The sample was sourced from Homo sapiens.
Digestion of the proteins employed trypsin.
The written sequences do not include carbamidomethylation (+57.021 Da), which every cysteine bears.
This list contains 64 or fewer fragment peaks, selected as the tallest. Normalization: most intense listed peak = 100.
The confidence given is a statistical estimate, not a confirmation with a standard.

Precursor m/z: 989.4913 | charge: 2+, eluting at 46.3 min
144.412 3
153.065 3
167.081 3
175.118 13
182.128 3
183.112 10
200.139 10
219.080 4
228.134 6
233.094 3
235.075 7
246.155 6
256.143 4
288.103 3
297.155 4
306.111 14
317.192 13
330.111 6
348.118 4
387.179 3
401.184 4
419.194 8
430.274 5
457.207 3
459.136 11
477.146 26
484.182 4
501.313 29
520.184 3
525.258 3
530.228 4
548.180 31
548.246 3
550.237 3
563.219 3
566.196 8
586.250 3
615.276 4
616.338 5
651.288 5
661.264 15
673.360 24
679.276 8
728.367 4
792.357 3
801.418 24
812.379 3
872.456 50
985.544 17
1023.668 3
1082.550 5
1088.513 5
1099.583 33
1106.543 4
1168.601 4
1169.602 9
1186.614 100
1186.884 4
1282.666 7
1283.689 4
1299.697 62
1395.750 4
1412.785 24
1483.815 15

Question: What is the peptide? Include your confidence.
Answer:
1) EMSM(+15.99)ALLSNLAQGDALAAR 99%

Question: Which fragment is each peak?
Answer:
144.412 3 n/a
153.065 3 n/a
167.081 3 n/a
175.118 13 y1
182.128 3 n/a
183.112 10 n/a
200.139 10 int NL-28
219.080 4 int MS
228.134 6 int NL
233.094 3 a2
235.075 7 int SM(+15.99)
246.155 6 y2
256.143 4 n/a
288.103 3 int SM(+15.99)A-18
297.155 4 n/a
306.111 14 int SM(+15.99)A
317.192 13 y3
330.111 6 b3-18
348.118 4 b3
387.179 3 n/a
401.184 4 n/a
419.194 8 int SM(+15.99)AL
430.274 5 y4
457.207 3 n/a
459.136 11 n/a
477.146 26 b4-18
484.182 4 n/a
501.313 29 y5
520.184 3 n/a
525.258 3 n/a
530.228 4 n/a
548.180 31 b5-18
548.246 3 n/a
550.237 3 n/a
563.219 3 n/a
566.196 8 b5
586.250 3 n/a
615.276 4 b6-64
616.338 5 y6
651.288 5 n/a
661.264 15 b6-18
673.360 24 y7
679.276 8 b6
728.367 4 b7-64
792.357 3 b7
801.418 24 y8
812.379 3 n/a
872.456 50 y9
985.544 17 y10
1023.668 3 n/a
1082.550 5 y11-17
1088.513 5 b10-18
1099.583 33 y11
1106.543 4 n/a
1168.601 4 y12-18
1169.602 9 n/a
1186.614 100 y12
1186.884 4 n/a
1282.666 7 y13-17
1283.689 4 n/a
1299.697 62 y13
1395.750 4 y14-17
1412.785 24 y14
1483.815 15 y15

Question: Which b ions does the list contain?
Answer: b3, b5, b6 and b7.